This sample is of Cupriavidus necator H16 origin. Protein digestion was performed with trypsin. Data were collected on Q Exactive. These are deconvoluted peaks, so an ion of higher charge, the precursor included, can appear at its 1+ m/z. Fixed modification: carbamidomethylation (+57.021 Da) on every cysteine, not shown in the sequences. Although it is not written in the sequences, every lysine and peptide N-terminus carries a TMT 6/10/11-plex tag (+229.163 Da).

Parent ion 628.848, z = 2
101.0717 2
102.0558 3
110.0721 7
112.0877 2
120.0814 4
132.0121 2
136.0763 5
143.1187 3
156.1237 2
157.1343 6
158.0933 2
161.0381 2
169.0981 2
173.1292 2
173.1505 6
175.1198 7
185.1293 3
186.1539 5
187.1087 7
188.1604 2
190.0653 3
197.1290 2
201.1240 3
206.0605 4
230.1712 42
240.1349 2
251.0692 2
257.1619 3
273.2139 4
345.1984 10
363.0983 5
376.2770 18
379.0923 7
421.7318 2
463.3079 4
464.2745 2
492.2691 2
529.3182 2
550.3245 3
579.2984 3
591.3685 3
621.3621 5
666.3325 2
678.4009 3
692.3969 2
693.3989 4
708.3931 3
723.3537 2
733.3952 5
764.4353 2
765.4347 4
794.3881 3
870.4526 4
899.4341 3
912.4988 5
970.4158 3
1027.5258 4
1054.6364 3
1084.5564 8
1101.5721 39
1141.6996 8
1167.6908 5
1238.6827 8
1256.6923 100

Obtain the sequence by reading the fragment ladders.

Precursor m/z = 628.848, charge = 2+, neutral mass = 1255.681 Da.

Reading from the C-terminal end, the y series starts at water plus a proton (19.018):
y1 376.2770: +357.2592 = K(+229.16)
y2 463.3079: +87.0309 = S
y? 591.3685: +128.0606 = a gap that could be Q, or A + G
y? 678.4009: +87.0324 = S
y? 765.4347: +87.0338 = S
y? 912.4988: +147.0641 = F
Remainder from the last y ion to MH+: 344.19 = D with the terminal +229.16

b fragments, read from the N-terminus, starting with one proton (1.007):
b1 345.1984: +344.1911 = D with the terminal +229.16
b2 492.2691: +147.0707 = F
b3 579.2984: +87.0293 = S
b4 666.3325: +87.0341 = S
b5 723.3537: +57.0212 = G
b6 794.3881: +71.0344 = A
What is left from the last b ion to MH+ less water: 444.29 = a gap that could be K(+229.16) + S

The matched peptide reads DFSSGASK and has a calculated mass of 1255.681 Da.

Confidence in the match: firm
Peak labels: 376.2770 is y1 | 463.3079 is y2 | 591.3685 is y4 | 678.4009 is y5 | 765.4347 is y6 | 912.4988 is y7 | 345.1984 is b1 | 492.2691 is b2 | 579.2984 is b3 | 666.3325 is b4 | 723.3537 is b5 | 794.3881 is b6 | 464.2745 is a2 | 1256.6923 is precursor | 120.0814 is Imm-F | 230.1712 is intact tag